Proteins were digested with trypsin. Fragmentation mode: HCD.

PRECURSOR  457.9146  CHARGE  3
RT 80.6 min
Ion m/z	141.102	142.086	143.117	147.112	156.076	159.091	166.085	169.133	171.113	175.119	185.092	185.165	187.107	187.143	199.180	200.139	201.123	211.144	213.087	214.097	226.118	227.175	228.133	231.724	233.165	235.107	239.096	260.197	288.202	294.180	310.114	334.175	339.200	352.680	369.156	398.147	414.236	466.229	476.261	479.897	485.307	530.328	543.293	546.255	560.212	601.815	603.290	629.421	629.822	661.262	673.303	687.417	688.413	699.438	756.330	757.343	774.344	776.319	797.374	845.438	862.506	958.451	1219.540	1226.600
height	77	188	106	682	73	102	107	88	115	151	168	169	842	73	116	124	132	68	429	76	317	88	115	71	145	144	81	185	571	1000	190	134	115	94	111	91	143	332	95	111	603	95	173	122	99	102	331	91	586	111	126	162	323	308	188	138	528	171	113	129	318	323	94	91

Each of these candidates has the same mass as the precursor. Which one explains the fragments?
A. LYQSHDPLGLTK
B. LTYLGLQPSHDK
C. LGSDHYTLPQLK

C
Ion types: b and y; matched: 2 for A, 2 for B and 9 for C.

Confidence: firm, 99%
Fragment ions:
  143.117 a2
  147.112 y1
  171.113 b2
  260.197 y2
  339.200 int LPQ
  485.307 y4
  629.822 y11^2
  673.303 b6
  699.438 y6
  756.330 b7-18
  774.344 b7
  862.506 y7